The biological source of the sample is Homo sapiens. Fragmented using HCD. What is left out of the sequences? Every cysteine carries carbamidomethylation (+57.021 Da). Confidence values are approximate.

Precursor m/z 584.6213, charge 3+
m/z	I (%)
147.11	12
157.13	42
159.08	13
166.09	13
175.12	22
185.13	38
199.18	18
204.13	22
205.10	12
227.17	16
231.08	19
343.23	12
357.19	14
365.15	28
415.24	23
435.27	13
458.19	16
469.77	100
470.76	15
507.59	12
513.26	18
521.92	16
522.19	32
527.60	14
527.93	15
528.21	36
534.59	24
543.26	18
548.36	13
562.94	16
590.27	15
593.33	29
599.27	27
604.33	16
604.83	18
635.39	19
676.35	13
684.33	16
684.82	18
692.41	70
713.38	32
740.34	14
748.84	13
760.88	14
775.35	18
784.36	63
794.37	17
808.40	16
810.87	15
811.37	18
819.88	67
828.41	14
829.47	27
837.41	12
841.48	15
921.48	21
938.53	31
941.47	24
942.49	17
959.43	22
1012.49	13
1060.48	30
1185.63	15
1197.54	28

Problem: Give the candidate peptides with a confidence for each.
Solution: IAAEGIHTGQ(deam)FVYCGK
Estimated confidence: 0.99

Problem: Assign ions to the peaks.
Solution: 147.11 [y(1)+], 157.13 [a(2)+], 185.13 [b(2)+], 204.13 [y(2)+], 590.27 [y(10)-H2O++], 599.27 [y(10)++], 684.33 [y(12)++], 748.84 [y(13)++], 775.35 [y(14)-H2O++], 784.36 [y(14)++], 810.87 [y(15)-H2O++], 811.37 [y(15)-NH3++], 819.88 [y(15)++], 959.43 [y(8)+], 1060.48 [y(9)+], 1197.54 [y(10)+]

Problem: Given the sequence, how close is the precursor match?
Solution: Compared with the calculated m/z (584.6189), the error amounts to +4.1 ppm.

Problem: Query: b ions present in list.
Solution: b2.